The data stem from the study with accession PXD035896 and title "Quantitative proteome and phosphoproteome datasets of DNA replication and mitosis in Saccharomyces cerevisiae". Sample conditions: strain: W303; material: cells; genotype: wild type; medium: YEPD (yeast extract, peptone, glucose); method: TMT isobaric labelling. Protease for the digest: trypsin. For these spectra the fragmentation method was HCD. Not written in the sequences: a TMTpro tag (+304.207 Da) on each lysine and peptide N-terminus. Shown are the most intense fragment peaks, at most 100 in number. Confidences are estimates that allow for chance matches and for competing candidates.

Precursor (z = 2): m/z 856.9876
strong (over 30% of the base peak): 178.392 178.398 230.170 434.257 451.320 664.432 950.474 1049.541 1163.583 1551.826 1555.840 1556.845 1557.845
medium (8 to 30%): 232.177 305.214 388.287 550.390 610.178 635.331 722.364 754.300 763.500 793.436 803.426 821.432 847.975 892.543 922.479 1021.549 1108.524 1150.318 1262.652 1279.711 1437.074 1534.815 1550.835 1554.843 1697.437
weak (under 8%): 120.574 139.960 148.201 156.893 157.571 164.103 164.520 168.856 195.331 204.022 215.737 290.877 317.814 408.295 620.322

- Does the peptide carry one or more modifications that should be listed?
  No, none.

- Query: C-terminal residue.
  K, lysine.

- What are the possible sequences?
  ESNSVEVNVK
P(correct): 0.99

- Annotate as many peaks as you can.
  [(305.21, "intact tag"), (434.26, "b1"), (451.32, "y1"), (550.39, "y2"), (635.33, "b3"), (664.43, "y3"), (722.36, "b4"), (763.50, "y4"), (793.44, "a5"), (803.43, "b5-H2O"), (821.43, "b5"), (847.98, "prec-H2O^2+"), (892.54, "y5"), (922.48, "a6"), (950.47, "b6"), (1021.55, "a7"), (1049.54, "b7"), (1163.58, "b8"), (1262.65, "b9"), (1279.71, "y9")]

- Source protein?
  Actin-interacting protein 1 (AIP1, P46680), residues 100 to 109.